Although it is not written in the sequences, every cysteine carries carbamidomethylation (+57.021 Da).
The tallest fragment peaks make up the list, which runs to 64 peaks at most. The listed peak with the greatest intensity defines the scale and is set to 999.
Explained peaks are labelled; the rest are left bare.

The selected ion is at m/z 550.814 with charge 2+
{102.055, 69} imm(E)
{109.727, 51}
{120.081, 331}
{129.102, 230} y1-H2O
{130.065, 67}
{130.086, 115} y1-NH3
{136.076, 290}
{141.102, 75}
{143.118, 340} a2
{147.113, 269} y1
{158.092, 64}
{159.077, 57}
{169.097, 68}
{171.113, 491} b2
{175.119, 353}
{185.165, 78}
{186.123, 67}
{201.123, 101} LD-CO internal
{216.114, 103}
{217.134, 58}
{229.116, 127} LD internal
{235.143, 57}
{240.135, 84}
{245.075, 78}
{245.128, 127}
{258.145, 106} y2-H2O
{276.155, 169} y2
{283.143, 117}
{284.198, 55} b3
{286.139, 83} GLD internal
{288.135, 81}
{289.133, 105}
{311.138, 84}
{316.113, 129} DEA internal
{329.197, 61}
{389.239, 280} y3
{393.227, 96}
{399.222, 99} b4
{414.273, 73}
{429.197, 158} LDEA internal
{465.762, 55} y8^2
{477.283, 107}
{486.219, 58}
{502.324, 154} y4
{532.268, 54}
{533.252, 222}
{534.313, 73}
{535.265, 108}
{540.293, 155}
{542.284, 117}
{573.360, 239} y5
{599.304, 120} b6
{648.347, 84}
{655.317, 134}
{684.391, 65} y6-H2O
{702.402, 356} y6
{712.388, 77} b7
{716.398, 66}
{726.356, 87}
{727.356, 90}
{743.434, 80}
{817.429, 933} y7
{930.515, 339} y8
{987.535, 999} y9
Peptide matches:
#1 LGLDEALLEK - very strong
Mods: none
Bonds covered: 9 of 9
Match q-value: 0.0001
Probable second peptide in the scan: EDGKIDYTADFFAR (3+, m/z 549.93): 175.119 (y1); 245.075 (b2); 393.227 (y3); 540.293 (y4); 655.317 (y5); 726.356 (y6)

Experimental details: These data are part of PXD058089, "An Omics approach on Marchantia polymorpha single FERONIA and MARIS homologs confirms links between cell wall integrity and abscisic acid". Taxon: Marchantia polymorpha. Experimental condition: run type: fraction series; material: thallus with rhizoids; pooled conditions: Tak-1, Tak-2, Mpfer-1, Mpmri-1; extract: strong cation exchange fractionation; fraction: SCX fraction 7. Proteolysis was carried out with trypsin. Instrument = Q Exactive Plus; fragmentation = HCD.